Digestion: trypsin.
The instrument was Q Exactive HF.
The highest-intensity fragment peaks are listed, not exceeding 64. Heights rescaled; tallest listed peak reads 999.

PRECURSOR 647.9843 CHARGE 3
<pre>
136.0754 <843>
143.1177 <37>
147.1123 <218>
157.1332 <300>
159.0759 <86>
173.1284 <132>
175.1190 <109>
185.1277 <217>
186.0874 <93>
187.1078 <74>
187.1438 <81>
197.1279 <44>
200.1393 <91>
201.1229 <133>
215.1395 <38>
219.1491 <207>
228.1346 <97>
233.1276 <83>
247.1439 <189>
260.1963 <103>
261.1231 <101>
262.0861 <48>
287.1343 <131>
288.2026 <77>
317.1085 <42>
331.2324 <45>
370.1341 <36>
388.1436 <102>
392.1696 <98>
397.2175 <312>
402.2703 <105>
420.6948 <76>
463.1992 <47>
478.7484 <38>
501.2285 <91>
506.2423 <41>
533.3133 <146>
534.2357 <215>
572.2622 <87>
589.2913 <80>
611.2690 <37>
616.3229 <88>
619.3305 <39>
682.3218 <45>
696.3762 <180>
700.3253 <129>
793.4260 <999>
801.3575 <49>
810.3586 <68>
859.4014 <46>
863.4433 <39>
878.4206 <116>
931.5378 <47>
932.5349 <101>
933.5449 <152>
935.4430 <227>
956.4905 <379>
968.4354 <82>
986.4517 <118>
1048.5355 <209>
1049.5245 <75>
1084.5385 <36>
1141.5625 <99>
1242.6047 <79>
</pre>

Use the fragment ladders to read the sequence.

The precursor at m/z 647.9843 with charge 3+ has a neutral mass of 1940.931 Da.

y ladder, starting at 19.018 for water plus a proton, read from the C-terminus:
y1 147.1123: +128.0945 = K
y2 260.1963: +113.0840 = L/I
y3 331.2324: +71.0361 = A
y4 402.2703: +71.0379 = A
y5 533.3133: +131.0430 = M
y6 696.3762: +163.0629 = Y
y7 793.4260: +97.0498 = P
y8 956.4905: +163.0645 = Y
y9 1084.5385: +128.0480 = Q
y10 1141.5625: +57.0240 = G
y11 1242.6047: +101.0422 = T
From the last y ion to the intact peptide (MH+): 699.33 = an unresolved gap

The b series is read from the N-terminus and starts from a proton (1.007):
b2 185.1277: +184.1204 = perhaps A + L/I (order unknown)
b 501.2285: +316.1008 = an unresolved gap
b 572.2622: +71.0337 = A
b 700.3253: +128.0631 = Q
b 986.4517: +286.1264 = an unresolved gap

That gives [gap 184.1204][gap 316.1008]AQTGQYPYMAALK; these steps do not settle the rest. Leu and Ile weigh the same, so both are written L.

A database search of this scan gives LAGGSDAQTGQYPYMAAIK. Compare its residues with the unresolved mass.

LA accounts for the 184.1204 gap (calc. 184.121).
GGSD accounts for the 316.1008 gap (calc. 316.102).
Its calculated mass is 1940.930 Da, and the precursor gives 1940.931.

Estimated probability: 99%
Ions assigned: y1 at 147.1123; y2 at 260.1963; y3 at 331.2324; y4 at 402.2703; y5 at 533.3133; y6 at 696.3762; y7 at 793.4260; y7++ at 397.2175; y8 at 956.4905; y8++ at 478.7484; y9 at 1084.5385; y10 at 1141.5625; y11 at 1242.6047; b2 at 185.1277; b6 at 501.2285; b7 at 572.2622; b8 at 700.3253; b11 at 986.4517; b8-H2O at 682.3218; b11-H2O at 968.4354; a2 at 157.1332; internal-TG at 159.0759; internal-GQ at 186.0874; internal-YP-CO at 233.1276; internal-YP at 261.1231; internal-QTG at 287.1343; internal-GGSD at 317.1085; internal-PYMA at 463.1992; internal-PYMAA at 534.2357; imm. Y at 136.0754